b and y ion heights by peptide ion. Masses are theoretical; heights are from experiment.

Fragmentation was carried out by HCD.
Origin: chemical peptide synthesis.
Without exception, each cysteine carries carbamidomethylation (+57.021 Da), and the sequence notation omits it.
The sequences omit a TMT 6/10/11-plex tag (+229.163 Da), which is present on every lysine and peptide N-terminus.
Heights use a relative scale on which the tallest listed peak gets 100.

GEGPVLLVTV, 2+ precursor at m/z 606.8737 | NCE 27
118.09	2	y1
219.13	56	y2
318.20	9	y3
431.29	2	y4
473.26	2	b3
669.38	38	b5
782.46	100	b6
895.55	75	b7
994.61	43	b8

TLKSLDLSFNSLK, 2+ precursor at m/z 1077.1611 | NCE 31
376.28	46	y1
444.30	8	b2
489.36	12	y2
576.39	12	y3
690.43	17	y4
789.47	8	b10(2+)
801.56	21	b3
888.59	8	b4
912.06	21	y12(2+)
924.54	17	y6
1037.62	83	y7
1116.70	100	b6
1152.65	12	y8
1229.79	8	b7
1265.73	8	y9
1352.76	17	y10
1710.02	8	y11

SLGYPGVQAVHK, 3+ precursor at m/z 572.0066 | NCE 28
257.17	44	y2(2+)
306.71	19	y3(2+)
342.22	14	y4(2+)
376.28	38	y1
406.25	13	y5(2+)
430.29	3	b2
455.79	3	y6(2+)
487.31	6	b3
513.33	100	y2
532.82	9	y8(2+)
612.40	27	y3
642.87	2	y10(2+)
650.37	60	b4
669.87	10	b11(2+)
683.44	25	y4
804.45	34	b6
811.50	10	y5
903.51	29	b7
967.59	2	y7
1031.57	5	b8
1102.61	11	b9
1201.68	11	b10

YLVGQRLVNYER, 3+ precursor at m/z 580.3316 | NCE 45
175.12	100	y1
304.16	10	y2
393.23	86	b1
467.22	10	y3
473.79	24	b6(2+)
475.26	1	y7(2+)
506.32	86	b2
567.80	3	y9(2+)
579.86	8	b8(2+)
581.27	26	y4
605.39	44	b3
617.34	3	y10(2+)
636.88	20	b9(2+)
662.41	22	b4
673.88	4	y11(2+)
680.34	29	y5
718.42	1	b10(2+)
782.94	2	b11(2+)
790.47	11	b5
793.42	29	y6
1077.58	3	y8
1272.76	1	b9
1346.75	2	y11

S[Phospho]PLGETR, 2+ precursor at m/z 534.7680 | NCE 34
175.12	27	y1
276.17	100	y2
397.17	64	b1
405.21	2	y3
462.23	12	y4
575.31	3	y5
607.31	8	b3
664.33	5	b4
672.37	73	y6
793.37	17	b5
894.42	1	b6

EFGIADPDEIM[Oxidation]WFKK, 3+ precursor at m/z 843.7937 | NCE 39
359.21	40	b1
367.27	3	y2(2+)
376.28	25	y1
440.80	7	y3(2+)
506.28	15	b2
533.84	18	y4(2+)
563.30	32	b3
607.36	3	y5(2+)
676.39	29	b4
728.43	4	y7(2+)
733.53	14	y2
747.42	21	b5
862.45	100	b6
880.60	14	y3
1066.68	9	y4
1074.53	11	b8
1203.57	6	b9
1316.66	2	b10

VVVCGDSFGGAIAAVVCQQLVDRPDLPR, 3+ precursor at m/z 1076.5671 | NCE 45
175.12	65	y1
272.17	28	y2
299.17	4	y5(2+)
329.24	100	b1
377.22	20	y6(2+)
385.26	90	y3
428.31	79	b2
500.28	6	y4
527.38	48	b3
597.34	30	y5
687.41	23	b4
744.43	8	b5
753.44	17	y6
859.45	40	b6
946.49	37	b7
1039.56	2	y19(2+)
1093.55	8	b8
1150.58	7	b9
1185.12	3	y22(2+)
1207.60	23	b10
1278.64	19	b11
1391.72	3	b12
1462.76	2	b13